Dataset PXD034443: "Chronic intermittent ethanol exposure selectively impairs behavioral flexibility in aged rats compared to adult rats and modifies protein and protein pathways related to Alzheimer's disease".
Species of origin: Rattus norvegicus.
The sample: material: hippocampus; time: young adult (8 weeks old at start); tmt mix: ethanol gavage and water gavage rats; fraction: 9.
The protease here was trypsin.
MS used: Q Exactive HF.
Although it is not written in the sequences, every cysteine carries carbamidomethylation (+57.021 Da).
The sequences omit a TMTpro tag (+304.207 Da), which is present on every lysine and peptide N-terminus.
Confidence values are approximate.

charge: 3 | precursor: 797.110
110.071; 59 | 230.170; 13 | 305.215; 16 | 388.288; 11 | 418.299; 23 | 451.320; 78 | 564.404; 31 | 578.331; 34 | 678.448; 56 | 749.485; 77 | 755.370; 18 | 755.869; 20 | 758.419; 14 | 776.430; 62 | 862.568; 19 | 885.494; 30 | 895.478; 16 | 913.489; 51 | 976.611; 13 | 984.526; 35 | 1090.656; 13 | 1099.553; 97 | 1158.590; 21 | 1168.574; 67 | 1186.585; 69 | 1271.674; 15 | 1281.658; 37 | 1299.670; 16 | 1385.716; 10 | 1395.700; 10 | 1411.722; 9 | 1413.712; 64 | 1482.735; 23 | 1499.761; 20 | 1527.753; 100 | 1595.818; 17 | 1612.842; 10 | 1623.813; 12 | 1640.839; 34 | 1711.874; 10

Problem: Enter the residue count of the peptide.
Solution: The peptide is 16 residues long.

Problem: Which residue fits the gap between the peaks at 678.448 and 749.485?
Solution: The spacing of 71.037 matches alanine (A), whose residue mass is 71.037.

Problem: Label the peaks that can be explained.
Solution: 451.320 (y1) | 564.404 (y2) | 678.448 (y3) | 749.485 (y4) | 862.568 (y5) | 976.611 (y6) | 1090.656 (y7) | 418.299 (b1) | 578.331 (b2) | 776.430 (b4) | 913.489 (b5) | 984.526 (b6) | 1099.553 (b7) | 1186.585 (b8) | 1299.670 (b9) | 1413.712 (b10) | 1527.753 (b11) | 1640.839 (b12) | 1711.874 (b13) | 758.419 (b4-18) | 895.478 (b5-18) | 1168.574 (b8-18) | 1281.658 (b9-18) | 1395.700 (b10-18) | 755.370 (b11-18^2) | 755.869 (b11-17^2) | 1623.813 (b12-17) | 885.494 (a5) | 1158.590 (a8) | 1271.674 (a9) | 1385.716 (a10) | 1499.761 (a11) | 1612.842 (a12) | 110.071 (imm H) | 305.215 (whole tag)

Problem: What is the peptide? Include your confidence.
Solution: LCPTHADSLNNLANIK (99%)